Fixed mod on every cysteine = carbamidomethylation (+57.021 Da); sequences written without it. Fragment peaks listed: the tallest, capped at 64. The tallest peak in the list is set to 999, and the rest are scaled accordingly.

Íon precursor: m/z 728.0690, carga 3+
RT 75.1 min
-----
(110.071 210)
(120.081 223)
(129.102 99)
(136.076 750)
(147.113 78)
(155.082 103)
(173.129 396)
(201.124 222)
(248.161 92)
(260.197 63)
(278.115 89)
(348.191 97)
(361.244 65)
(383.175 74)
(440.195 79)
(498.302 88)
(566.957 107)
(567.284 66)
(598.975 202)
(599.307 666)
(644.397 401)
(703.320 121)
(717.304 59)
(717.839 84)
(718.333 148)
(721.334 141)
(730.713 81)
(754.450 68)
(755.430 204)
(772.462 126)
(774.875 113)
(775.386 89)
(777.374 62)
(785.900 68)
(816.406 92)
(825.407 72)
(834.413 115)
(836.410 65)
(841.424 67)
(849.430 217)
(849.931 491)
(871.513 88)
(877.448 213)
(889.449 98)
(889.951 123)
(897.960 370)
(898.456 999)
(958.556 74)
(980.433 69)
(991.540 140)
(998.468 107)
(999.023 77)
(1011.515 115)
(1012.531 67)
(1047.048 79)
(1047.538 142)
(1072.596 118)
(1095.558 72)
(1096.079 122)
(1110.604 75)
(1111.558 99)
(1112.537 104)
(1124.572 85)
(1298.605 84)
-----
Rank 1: SLFLDNHALVNSVQPTSVLK
Confidence: 99%
Precursor error: +2.7 ppm
Cleavages seen: 11 of 19
Species: Mus musculus
Measured neutral mass: 2181.185 Da
Ion assignments:
-----
(110.071 210) = imm H
(120.081 223) = imm F
(129.102 99) = y1-18
(136.076 750) = ?
(147.113 78) = y1
(155.082 103) = ?
(173.129 396) = a2
(201.124 222) = b2
(248.161 92) = ?
(260.197 63) = y2
(278.115 89) = ?
(348.191 97) = b3
(361.244 65) = ?
(383.175 74) = ?
(440.195 79) = ?
(498.302 88) = ?
(566.957 107) = ?
(567.284 66) = ?
(598.975 202) = ?
(599.307 666) = ?
(644.397 401) = y6
(703.320 121) = ?
(717.304 59) = ?
(717.839 84) = ?
(718.333 148) = ?
(721.334 141) = ?
(730.713 81) = ?
(754.450 68) = y7-18
(755.430 204) = y7-17
(772.462 126) = y7
(774.875 113) = ?
(775.386 89) = ?
(777.374 62) = ?
(785.900 68) = ?
(816.406 92) = ?
(825.407 72) = ?
(834.413 115) = ?
(836.410 65) = ?
(841.424 67) = ?
(849.430 217) = ?
(849.931 491) = ?
(871.513 88) = y8
(877.448 213) = ?
(889.449 98) = ?
(889.951 123) = ?
(897.960 370) = ?
(898.456 999) = b8
(958.556 74) = y9
(980.433 69) = ?
(991.540 140) = y18(2+)
(998.468 107) = ?
(999.023 77) = ?
(1011.515 115) = b9
(1012.531 67) = ?
(1047.048 79) = ?
(1047.538 142) = ?
(1072.596 118) = y10
(1095.558 72) = ?
(1096.079 122) = ?
(1110.604 75) = b10
(1111.558 99) = ?
(1112.537 104) = ?
(1124.572 85) = ?
(1298.605 84) = ?
-----
Further peaks fit a co-eluting peptide: GGYPGPMGPPSIPPSFRPEDELEHLTK/4 at m/z 727.11, with y2 248.16, b3 278.12, y3 361.24, y4 498.30, b8 717.30

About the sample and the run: The sample was taken from Mus musculus. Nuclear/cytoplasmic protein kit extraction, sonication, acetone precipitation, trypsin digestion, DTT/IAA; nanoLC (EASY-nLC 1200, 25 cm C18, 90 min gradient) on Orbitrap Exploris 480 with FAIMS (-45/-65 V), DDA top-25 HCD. The proteins underwent trypsin digestion. Note that the data were acquired on Orbitrap Exploris 480 with HCD fragmentation.